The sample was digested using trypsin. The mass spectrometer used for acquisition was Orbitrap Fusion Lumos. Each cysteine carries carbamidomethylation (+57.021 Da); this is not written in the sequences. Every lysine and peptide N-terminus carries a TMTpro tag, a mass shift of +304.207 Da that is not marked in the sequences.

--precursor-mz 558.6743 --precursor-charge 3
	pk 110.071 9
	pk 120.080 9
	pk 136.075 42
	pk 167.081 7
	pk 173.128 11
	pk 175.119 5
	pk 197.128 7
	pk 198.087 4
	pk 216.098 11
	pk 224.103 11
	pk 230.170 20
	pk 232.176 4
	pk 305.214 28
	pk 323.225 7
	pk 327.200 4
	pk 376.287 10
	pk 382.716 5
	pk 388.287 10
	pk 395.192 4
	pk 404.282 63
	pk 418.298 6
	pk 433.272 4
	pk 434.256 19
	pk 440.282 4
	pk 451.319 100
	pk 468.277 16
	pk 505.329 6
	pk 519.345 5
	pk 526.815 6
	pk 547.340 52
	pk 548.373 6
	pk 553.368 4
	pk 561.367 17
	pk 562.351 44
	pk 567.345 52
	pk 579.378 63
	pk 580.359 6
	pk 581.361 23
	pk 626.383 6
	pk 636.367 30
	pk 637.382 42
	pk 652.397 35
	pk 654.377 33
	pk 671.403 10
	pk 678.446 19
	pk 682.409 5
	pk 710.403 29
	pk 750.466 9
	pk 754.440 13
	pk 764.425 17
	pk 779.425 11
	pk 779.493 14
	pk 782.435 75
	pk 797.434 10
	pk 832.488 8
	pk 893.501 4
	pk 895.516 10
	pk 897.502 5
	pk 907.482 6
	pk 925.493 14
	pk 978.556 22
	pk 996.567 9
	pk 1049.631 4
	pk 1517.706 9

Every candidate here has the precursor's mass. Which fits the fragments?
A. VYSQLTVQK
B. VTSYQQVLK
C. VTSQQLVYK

The answer is A. Looking at matched b and y ions, we get 10 for A, 3 for B and 3 for C.

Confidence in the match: very high
Interpreted peaks: {"y1": 451.319, "y2": 579.378, "y3": 678.446, "y4": 779.493, "b1": 404.282, "b2": 567.345, "b3": 654.377, "b4": 782.435, "b5": 895.516, "b6": 996.567, "y2-18": 561.367, "y2-17": 562.351, "b3-18": 636.367, "b4-18": 764.425, "b6-18": 978.556, "a1": 376.287, "a3": 626.383, "a4": 754.440, "int(SQ-18)": 198.087, "int(SQ)": 216.098, "immonium Y": 136.075, "intact tag": 305.214}